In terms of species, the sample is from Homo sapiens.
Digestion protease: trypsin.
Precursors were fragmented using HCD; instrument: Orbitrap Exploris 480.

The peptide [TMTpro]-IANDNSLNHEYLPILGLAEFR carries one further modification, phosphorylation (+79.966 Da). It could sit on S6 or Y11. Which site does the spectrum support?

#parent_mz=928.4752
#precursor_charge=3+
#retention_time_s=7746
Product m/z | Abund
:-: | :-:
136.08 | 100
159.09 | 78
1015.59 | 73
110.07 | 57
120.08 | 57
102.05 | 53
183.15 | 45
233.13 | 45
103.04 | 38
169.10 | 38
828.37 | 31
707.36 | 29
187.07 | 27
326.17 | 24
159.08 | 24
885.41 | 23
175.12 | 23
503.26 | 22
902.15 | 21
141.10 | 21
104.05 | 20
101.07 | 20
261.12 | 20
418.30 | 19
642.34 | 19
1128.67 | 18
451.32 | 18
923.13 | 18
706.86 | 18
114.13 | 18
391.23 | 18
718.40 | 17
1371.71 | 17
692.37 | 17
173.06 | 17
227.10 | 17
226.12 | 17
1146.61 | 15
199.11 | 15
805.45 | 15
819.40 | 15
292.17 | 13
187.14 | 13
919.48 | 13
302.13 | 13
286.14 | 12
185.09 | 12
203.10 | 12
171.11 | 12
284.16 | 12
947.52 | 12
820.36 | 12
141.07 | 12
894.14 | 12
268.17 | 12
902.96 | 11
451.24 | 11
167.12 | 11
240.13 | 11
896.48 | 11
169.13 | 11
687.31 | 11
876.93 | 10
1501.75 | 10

Supporting ion data: b9 2+ at 642.34, b10 2+ at 706.86 and y11 at 1371.71. Fit: Y11, not S6. The modification is placed on Y11, which gives [TMTpro]-IANDNSLNHEY[Phospho]LPILGLAEFR.

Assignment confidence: very high, 99%
Peak identities:
E immonium 102.05
H immonium 110.07
F immonium 120.08
Y immonium 136.08
y1 175.12
y3 2+ 226.12
b1 418.30
b9 2+ 642.34
y6 692.37
b10 2+ 706.86
b10 2+ isotope 707.36
b4 718.40
y7 805.45
y13 2+ 819.40
b11 2+ 828.37
b6 919.48
y9 1015.59
y10 1128.67
b8 1146.61
y11 1371.71